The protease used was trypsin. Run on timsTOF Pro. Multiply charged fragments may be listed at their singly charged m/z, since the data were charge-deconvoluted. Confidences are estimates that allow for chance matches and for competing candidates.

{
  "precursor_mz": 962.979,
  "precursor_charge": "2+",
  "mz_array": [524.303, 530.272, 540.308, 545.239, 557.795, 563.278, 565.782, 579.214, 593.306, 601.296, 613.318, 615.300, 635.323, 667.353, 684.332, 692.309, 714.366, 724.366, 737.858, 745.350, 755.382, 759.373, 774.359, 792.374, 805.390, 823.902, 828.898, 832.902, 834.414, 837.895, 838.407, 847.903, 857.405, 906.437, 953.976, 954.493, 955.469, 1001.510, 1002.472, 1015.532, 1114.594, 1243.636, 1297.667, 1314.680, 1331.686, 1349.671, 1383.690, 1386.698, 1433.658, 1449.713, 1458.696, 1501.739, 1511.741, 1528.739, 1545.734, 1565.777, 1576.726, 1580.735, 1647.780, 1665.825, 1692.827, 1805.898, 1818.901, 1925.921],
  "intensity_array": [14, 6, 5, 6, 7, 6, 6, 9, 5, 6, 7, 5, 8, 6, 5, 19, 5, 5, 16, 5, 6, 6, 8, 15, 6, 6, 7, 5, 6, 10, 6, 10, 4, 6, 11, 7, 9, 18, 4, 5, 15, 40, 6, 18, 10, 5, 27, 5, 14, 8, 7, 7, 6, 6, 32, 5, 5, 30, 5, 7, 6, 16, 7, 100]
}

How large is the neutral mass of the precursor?
Neutral mass = 2 × (m/z − 1.00728) = 1923.943 Da.

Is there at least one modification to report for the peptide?
Yes, the peptide has carbamidomethylation on C4 and carbamidomethylation on C13.

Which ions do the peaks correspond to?
906.437 (y16^2), 530.272 (b4), 1001.510 (b9), 1114.594 (b10), 557.795 (b10^2), 1243.636 (b11), 1314.680 (b12), 737.858 (b13^2), 1545.734 (b14), 1692.827 (b15), 1805.898 (b16), 774.359 (b7-17), 613.318 (b11-18^2), 1297.667 (b12-17), 1528.739 (b14-17), 837.895 (b15-18^2), 838.407 (b15-17^2), 953.976 (p-18^2)

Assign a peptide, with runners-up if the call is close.
LKQC[Carbamidomethyl]SSSPLLEAC[Carbamidomethyl]AFLT
Posterior probability: 0.99